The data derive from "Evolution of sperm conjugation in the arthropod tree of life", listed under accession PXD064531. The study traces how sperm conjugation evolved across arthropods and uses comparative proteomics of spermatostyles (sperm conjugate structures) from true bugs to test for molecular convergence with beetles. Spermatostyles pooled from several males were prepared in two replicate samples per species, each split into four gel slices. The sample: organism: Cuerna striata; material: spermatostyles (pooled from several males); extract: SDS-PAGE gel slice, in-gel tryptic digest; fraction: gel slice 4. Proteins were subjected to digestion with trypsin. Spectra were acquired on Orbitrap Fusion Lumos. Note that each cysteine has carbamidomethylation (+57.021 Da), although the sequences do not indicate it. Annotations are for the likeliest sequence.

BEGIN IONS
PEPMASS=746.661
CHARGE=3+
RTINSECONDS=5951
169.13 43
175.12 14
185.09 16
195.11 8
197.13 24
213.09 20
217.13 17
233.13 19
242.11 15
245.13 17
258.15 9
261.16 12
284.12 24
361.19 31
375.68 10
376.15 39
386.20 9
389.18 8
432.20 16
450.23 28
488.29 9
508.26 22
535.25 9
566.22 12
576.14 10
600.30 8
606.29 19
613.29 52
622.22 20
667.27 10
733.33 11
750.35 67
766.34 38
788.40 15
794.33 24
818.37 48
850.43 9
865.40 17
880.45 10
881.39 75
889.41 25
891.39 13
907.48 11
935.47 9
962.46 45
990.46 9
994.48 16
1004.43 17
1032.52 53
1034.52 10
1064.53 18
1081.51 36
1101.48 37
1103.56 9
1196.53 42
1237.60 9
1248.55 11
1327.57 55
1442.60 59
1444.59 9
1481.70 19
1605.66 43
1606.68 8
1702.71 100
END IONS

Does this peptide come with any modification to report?
No, nothing to report.

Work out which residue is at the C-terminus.
Arginine (R)

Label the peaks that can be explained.
| m/z | ion |
|---|---|
| 175.12 | y1 +R |
| 450.23 | y4 +TSS |
| 613.29 | y5 +Y |
| 750.35 | y6 +H |
| 375.68 | y6²⁺ |
| 881.39 | y7 +M |
| 994.48 | y8 +I |
| 1081.51 | y9 +S |
| 1196.53 | y10 +D |
| 1327.57 | y11 +M |
| 1442.60 | y12 +D |
| 1605.66 | y13 +Y |
| 1702.71 | y14 +P |
| 245.13 | b2 +FP |
| 389.18 | b4 +SG |
| 733.33 | y6-NH3 |
| 432.20 | y7-H2O²⁺ |
| 794.33 | y13-H2O²⁺ |
| 217.13 | a2 |
| 361.19 | a4 |
| 185.09 | int. PS |
| 242.11 | int. PSG |
| 376.15 | int. PYD |
| 622.22 | int. PYDMD |

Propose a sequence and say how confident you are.
FPSGFPYDMDSIMHYTSSR
Reliability: secure

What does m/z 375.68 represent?
m/z 375.68 represents y6²⁺, namely the last 6 residues (HYTSSR), charge 2+.

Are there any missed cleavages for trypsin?
No.

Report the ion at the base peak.
m/z 1702.71 represents y14, namely the last 14 residues (PYDMDSIMHYTSSR), charge 1+.

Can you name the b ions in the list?
b2 and b4.